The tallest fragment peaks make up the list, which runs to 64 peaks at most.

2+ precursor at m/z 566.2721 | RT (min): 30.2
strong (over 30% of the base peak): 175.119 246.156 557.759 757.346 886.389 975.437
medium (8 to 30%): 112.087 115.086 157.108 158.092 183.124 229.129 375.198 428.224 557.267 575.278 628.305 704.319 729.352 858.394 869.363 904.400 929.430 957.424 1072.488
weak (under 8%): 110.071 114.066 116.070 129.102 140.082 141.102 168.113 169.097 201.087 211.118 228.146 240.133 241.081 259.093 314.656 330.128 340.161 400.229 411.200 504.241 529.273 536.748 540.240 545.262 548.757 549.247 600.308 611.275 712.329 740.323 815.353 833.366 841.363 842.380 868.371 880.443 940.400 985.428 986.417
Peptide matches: {"RAAEEAEEAR": "very strong"}
Modified residues: none | Calculated mass: 1130.5316 Da | Share of listed intensity explained: 86% | Cleavages seen: 9 of 9 | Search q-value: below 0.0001 | Protein: Plectin (Plec, Q9QXS1) | Protein positions: 2233-2242 | Measured neutral mass: 1130.530 Da | Residues whose order the peaks leave open: none
Peak annotations:
immonium R-NH3	112.087
y1-H2O+	157.108
y1-NH3+	158.092
y1+	175.119
int(AE)	201.087
b2-NH3+	211.118
b2+	228.146
y2-NH3+	229.129
int(EE-H2O)	241.081
y2+	246.156
int(EE)	259.093
b6++	314.656
int(AEE)	330.128
y3+	375.198
a4+	400.229
b4-NH3+	411.200
b4+	428.224
y4+	504.241
a5+	529.273
b5-NH3+	540.240
b5+	557.267
parent-NH3++	557.759
y5+	575.278
a6+	600.308
b6-NH3+	611.275
b6+	628.305
y6+	704.319
a7+	729.352
b7-NH3+	740.323
b7+	757.346
y7-H2O+	815.353
y7+	833.366
a8+	858.394
b8-H2O+	868.371
b8-NH3+	869.363
b8+	886.389
y8+	904.400
a9+	929.430
b9-NH3+	940.400
b9+	957.424
y9+	975.437

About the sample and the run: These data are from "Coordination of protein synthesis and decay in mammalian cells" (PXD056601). Sampled organism(s): Mus musculus. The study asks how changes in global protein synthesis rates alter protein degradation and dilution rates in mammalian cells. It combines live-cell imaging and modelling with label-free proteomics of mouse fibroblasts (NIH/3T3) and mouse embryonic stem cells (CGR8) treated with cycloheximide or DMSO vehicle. Proteins were cut into peptides with trypsin. Spectra from Orbitrap Exploris 480, fragmentation method HCD.